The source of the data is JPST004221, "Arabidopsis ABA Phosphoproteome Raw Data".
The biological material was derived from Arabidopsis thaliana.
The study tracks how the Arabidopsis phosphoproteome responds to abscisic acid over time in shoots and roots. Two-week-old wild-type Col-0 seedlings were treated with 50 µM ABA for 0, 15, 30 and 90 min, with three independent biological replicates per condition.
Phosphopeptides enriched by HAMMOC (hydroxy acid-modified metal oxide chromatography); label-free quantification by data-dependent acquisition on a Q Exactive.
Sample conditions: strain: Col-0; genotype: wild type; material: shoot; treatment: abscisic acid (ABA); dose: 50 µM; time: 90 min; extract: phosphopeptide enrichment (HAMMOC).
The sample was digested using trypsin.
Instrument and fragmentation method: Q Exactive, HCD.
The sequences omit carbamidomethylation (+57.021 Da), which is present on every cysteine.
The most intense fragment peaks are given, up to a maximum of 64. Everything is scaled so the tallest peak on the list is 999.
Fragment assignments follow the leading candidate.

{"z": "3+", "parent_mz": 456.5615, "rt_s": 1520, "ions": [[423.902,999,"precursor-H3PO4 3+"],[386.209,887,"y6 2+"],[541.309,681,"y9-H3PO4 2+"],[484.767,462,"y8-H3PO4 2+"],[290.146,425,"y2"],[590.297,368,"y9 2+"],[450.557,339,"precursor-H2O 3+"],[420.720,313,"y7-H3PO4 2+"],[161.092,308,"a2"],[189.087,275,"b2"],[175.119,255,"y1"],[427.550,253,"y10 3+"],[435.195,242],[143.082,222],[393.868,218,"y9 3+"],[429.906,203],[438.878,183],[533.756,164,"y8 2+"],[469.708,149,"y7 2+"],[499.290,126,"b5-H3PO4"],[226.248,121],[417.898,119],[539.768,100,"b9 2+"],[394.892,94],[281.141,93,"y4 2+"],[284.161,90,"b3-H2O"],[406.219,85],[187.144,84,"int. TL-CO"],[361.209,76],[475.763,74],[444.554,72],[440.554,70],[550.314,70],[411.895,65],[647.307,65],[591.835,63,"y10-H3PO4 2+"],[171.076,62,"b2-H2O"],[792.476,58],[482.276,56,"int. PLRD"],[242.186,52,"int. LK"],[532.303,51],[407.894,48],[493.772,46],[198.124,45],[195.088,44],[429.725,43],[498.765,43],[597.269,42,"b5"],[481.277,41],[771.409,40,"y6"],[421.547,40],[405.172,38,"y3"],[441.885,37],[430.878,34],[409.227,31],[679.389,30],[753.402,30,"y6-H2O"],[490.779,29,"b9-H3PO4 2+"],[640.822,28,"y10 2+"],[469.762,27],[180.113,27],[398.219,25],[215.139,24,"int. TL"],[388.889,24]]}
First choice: STLKS[+79.9663]PLRDDR (very high, 99%)
Mods: phosphorylation on S5
Elemental formula: C53H95N18O22P
Share of listed intensity explained: 74%
Measured neutral mass: 1366.663 Da